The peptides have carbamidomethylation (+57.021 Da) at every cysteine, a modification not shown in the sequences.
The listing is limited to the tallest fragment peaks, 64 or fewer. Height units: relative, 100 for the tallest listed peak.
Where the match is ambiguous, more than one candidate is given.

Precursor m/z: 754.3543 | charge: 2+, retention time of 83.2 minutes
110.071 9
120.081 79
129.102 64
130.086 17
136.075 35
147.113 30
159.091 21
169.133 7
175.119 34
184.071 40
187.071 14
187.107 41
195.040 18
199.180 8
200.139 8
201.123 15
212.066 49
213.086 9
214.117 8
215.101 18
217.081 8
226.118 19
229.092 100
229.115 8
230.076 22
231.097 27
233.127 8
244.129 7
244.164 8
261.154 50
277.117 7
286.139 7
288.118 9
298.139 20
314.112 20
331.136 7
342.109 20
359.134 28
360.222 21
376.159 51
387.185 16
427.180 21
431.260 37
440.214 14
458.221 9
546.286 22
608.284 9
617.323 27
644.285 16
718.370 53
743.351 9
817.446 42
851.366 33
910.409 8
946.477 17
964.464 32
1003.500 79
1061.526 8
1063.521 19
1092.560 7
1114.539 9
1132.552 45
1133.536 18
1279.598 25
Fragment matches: nothing assigned
Ranking: no confident match
Neutral mass: 1506.694 Da

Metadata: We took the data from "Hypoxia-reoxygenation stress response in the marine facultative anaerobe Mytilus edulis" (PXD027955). organism=Mytilus edulis. The sample: material: digestive gland mitochondria; extract: phosphoprotein enrichment; treatment: normoxic control. Digestion enzyme: trypsin. The instrument in this experiment was Q Exactive.